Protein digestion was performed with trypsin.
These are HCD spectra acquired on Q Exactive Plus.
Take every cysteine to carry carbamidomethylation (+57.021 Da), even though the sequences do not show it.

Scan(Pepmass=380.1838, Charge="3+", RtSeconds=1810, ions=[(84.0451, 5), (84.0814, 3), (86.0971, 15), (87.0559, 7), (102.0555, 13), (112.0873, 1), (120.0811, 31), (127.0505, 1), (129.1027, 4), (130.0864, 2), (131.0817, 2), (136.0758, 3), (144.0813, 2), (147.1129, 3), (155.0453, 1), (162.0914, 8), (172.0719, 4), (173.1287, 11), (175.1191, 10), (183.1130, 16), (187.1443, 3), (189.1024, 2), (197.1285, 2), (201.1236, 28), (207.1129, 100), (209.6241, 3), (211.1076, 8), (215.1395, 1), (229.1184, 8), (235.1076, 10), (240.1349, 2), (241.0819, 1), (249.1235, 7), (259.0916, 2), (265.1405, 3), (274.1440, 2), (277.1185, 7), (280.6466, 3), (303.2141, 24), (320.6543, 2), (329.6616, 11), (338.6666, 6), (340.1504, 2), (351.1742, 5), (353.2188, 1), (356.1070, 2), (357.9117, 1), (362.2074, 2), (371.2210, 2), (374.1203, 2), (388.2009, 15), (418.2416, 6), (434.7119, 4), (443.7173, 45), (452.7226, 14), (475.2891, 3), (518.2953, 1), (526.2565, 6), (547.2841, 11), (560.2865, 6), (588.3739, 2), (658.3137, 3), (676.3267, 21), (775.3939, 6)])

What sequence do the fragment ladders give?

The precursor at m/z 380.1838, charge 3+, has a neutral mass of 1137.530 Da.

y ladder (C-terminus first), start = water + proton (19.018):
y1 175.1191: +156.1013 = R
y2 303.2141: +128.0950 = K
y3 418.2416: +115.0275 = D
y4 547.2841: +129.0425 = E
y5 676.3267: +129.0426 = E
y6 775.3939: +99.0672 = V
Last y ion to MH+: 363.14 = a gap of unknown composition

That gives <gap 363.14>VEEDKR; these steps do not settle the rest.

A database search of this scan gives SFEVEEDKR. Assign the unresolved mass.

SFE accounts for the 363.14 gap (calc. 363.143).
Total: 1137.530 Da calculated, 1137.530 Da from the precursor.

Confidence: 99%
Annotated peaks:
84.0451: imm. E-H2O
84.0814: imm. K-NH3
102.0555: imm. E
112.0873: imm. R-NH3
120.0811: imm. F
175.1191: y1
201.1236: internal EV-CO
207.1129: a2
209.6241: y3++
211.1076: internal EV-H2O
229.1184: internal EV
235.1076: b2
241.0819: internal EE-H2O
249.1235: internal FE-CO
259.0916: internal EE
265.1405: y4-H2O++
274.1440: y4++
277.1185: internal FE
303.2141: y2
329.6616: y5-H2O++
338.6666: y5++
351.1742: y8+++
356.1070: internal EED-H2O
374.1203: internal EED
388.2009: y6++
418.2416: y3
443.7173: y7-H2O++
452.7226: y7++
526.2565: y8++
547.2841: y4
658.3137: y5-H2O
676.3267: y5
775.3939: y6